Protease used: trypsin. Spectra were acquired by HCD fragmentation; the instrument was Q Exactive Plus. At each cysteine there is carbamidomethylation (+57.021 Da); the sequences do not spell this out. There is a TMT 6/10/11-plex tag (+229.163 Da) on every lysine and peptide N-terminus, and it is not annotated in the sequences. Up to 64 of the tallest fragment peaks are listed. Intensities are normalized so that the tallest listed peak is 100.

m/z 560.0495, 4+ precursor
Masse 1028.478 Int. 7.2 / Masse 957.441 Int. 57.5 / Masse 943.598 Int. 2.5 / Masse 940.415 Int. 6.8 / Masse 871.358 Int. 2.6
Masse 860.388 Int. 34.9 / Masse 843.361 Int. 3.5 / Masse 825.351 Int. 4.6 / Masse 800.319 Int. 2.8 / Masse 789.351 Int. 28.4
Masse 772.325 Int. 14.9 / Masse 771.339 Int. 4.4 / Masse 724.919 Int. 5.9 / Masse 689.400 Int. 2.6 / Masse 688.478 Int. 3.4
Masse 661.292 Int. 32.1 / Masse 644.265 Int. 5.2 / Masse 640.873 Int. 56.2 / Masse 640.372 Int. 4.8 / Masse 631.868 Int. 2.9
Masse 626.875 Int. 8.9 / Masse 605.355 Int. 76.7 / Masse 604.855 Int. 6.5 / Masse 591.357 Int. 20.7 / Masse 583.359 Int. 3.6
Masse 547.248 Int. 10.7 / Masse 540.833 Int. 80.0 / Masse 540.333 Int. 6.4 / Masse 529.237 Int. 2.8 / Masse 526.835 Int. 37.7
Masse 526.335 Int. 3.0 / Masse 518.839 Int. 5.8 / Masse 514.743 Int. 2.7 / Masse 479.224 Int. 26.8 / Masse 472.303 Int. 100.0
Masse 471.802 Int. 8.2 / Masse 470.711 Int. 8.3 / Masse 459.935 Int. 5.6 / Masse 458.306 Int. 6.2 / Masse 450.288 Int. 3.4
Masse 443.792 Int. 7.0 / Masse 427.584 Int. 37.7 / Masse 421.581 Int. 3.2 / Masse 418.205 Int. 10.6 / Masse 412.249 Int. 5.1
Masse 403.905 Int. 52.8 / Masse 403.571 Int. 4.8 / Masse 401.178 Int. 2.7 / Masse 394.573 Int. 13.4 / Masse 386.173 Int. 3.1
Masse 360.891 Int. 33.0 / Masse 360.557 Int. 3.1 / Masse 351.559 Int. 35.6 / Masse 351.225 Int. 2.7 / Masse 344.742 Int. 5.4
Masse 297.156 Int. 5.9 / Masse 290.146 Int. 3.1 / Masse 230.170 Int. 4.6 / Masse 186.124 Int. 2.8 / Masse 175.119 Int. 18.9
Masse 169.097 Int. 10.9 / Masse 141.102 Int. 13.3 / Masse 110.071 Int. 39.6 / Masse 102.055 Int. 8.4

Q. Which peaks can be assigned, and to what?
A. 175.12 is y1 +R, 290.15 is y2 +D, 418.21 is y3 +Q, 547.25 is y4 +E, 661.29 is y5 +N, 789.35 is y6 +Q, 860.39 is y7 +A, 957.44 is y8 +P, 479.22 is y8²⁺, 1028.48 is y9 +A, 514.74 is y9²⁺, 688.48 is b2 +TK, 344.74 is b2²⁺, 443.79 is b4²⁺ +PT, 943.60 is b5 +G, 472.30 is b5²⁺, 540.83 is b6²⁺ +H, 360.89 is b6³⁺, 605.36 is b7²⁺ +E, 403.91 is b7³⁺, 640.87 is b8²⁺ +A, 427.58 is b8³⁺, 689.40 is b9²⁺ +P, 459.94 is b9³⁺, 724.92 is b10²⁺ +A, 401.18 is y3-NH3, 529.24 is y4-H2O, 644.27 is y5-NH3, 771.34 is y6-H2O, 772.33 is y6-NH3, 386.17 is y6-H2O²⁺, 843.36 is y7-NH3, 940.42 is y8-NH3, 470.71 is y8-NH3²⁺, 631.87 is b8-H2O²⁺, 141.10 is int AP-CO, 169.10 is int AP, 297.16 is int PAQ, 102.06 is E immonium, 110.07 is H immonium, 230.17 is cleaved tag

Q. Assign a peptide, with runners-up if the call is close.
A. TKPTGHEAPAQNEQDR (0.99)

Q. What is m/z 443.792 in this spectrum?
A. What appears at m/z 443.792 is b4²⁺, namely the first 4 residues (TKPT), charge 2+.

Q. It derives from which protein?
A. Putative pre-mRNA splicing factor (CTHT_0011550, G0S0X2, Chaetomium thermophilum), residues 364 to 379.